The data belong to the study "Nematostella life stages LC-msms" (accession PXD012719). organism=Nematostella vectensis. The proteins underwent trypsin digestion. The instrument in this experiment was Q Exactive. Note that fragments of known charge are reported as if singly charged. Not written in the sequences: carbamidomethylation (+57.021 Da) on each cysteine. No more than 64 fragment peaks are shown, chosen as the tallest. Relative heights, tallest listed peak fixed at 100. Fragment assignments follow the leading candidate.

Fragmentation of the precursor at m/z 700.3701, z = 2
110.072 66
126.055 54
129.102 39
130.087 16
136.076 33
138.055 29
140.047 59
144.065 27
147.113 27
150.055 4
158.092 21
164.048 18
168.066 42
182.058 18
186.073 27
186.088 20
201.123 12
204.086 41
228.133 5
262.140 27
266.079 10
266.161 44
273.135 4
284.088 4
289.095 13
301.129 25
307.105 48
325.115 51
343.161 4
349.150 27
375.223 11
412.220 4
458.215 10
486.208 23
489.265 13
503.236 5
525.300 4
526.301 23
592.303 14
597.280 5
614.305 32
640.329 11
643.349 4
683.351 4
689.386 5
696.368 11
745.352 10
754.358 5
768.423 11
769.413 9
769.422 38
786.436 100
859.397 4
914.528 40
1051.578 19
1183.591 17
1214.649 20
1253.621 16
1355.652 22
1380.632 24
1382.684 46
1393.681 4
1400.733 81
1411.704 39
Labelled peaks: 147.113 -> y1 | 262.140 -> y2 | 375.223 -> y3 | 489.265 -> y4 | 689.386 -> y6 | 786.436 -> y7 | 914.528 -> y8 | 1051.578 -> y9 | 526.301 -> y9++ | 1214.649 -> y10 | 643.349 -> y11++ | 186.088 -> b2 | 349.150 -> b3 | 486.208 -> b4 | 614.305 -> b5 | 1253.621 -> b11 | 129.102 -> y1-H2O | 130.087 -> y1-NH3 | 768.423 -> y7-H2O | 769.413 -> y7-NH3 | 597.280 -> b5-NH3 | 158.092 -> a2 | 458.215 -> a4 | 343.161 -> int. NLD | 412.220 -> int. PSIN | 525.300 -> int. PSINL | 640.329 -> int. PSINLD | 110.072 -> H immonium | 136.076 -> Y immonium
Peptide call: NAYHKPSINLDK, near certain
Chemical formula: C62H98N18O19 | Intensity explained: 43% | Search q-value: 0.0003 | Taxon: Nematostella vectensis | Measured neutral mass: 1398.726 Da